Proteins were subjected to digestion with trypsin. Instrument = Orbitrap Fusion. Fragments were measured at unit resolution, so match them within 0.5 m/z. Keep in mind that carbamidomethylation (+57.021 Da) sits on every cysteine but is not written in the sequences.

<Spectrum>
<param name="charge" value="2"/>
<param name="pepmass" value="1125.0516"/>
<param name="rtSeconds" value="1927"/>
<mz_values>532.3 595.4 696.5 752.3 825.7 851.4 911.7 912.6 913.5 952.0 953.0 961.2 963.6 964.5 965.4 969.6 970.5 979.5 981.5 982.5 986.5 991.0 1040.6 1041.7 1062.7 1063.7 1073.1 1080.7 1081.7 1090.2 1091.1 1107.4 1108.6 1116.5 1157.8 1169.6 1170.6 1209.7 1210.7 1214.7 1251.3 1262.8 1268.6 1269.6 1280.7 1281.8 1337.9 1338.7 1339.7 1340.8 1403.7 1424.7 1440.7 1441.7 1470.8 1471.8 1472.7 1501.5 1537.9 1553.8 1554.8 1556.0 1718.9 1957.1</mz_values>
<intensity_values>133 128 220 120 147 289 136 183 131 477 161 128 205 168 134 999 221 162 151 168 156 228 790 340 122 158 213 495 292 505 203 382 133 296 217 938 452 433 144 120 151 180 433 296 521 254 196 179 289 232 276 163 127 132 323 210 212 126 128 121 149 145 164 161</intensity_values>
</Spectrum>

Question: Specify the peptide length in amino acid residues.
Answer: Length: 21 residues.

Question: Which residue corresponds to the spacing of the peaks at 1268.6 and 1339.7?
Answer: The step is 71.1; alanine (A) has residue mass 71.0 and matches it.

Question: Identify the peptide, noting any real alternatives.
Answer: AVVYVYNTAVEAGSETSDVFK
Confidence in the match: high

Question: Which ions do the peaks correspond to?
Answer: 532.3 b5+, 595.4 y5+, 696.5 y6+, 912.6 y8+, 913.5 y8+ isotope, 963.6 b9-H2O+, 969.6 y9+, 970.5 y9+ isotope, 981.5 b9+, 1040.6 y10+, 1041.7 y10+ isotope, 1062.7 b10-H2O+, 1063.7 b10-NH3+, 1080.7 b10+, 1081.7 b10+ isotope, 1169.6 y11+, 1170.6 y11+ isotope, 1209.7 b11+, 1210.7 b11+ isotope, 1262.8 b12-H2O+, 1268.6 y12+, 1269.6 y12+ isotope, 1280.7 b12+, 1281.8 b12+ isotope, 1337.9 b13+, 1338.7 b13+ isotope, 1339.7 y13+, 1340.8 y13+ isotope, 1424.7 b14+, 1440.7 y14+, 1441.7 y14+ isotope, 1553.8 b15+, 1554.8 y15+